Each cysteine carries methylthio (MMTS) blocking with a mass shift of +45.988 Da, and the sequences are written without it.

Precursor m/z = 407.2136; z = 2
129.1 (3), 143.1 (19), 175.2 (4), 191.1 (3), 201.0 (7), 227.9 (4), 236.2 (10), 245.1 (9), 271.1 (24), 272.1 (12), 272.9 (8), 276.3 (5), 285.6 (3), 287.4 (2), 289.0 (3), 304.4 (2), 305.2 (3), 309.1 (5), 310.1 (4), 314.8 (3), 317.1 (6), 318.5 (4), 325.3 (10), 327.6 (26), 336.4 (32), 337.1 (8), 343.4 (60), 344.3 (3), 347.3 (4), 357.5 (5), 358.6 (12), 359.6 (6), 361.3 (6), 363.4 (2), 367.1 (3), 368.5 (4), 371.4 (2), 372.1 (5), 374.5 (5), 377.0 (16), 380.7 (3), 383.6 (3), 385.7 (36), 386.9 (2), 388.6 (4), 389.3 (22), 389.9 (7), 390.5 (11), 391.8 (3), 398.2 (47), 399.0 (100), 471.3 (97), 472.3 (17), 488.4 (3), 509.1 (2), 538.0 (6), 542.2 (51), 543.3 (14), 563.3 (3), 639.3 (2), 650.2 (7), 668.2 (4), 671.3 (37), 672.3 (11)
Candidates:
  AAEAPAQR	confident
Calculated mass: 812.4141 Da
Precursor mass error: -1.7 ppm
Matched intensity: 40%
Bond coverage: 4 of 7
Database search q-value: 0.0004
Protein: WH2 domain-containing protein (BEMITA_LOCUS10369, A0A9P0CCU1)
Residues: 126-133
Taxon: Bemisia tabaci
Precursor neutral mass: 812.413 Da
What each peak is:
b2: 143.1
y1: 175.2
y4²⁺: 236.2
y6²⁺: 336.4
prec-H2O²⁺: 398.2
y4: 471.3
y4 iso1: 472.3
y5: 542.2
y5 iso1: 543.3
b7: 639.3
y6: 671.3
y6 iso1: 672.3

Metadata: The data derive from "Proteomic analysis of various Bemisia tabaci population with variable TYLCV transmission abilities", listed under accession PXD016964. This sample is of Bemisia tabaci origin. Adults ground in liquid nitrogen, TCA-acetone precipitation, urea solubilisation, DTT reduction, MMTS blocking, trypsin digestion, SPE desalting; nanoLC C18 on LTQ Orbitrap Velos, top-10 DDA, triplicate injections with blanks. Sample details: material: whole adult insects; medium: cotton seedlings. Proteolysis: trypsin. Mass spectrometer used: LTQ Orbitrap Velos. Expect fragment mass errors of up to 0.5 m/z.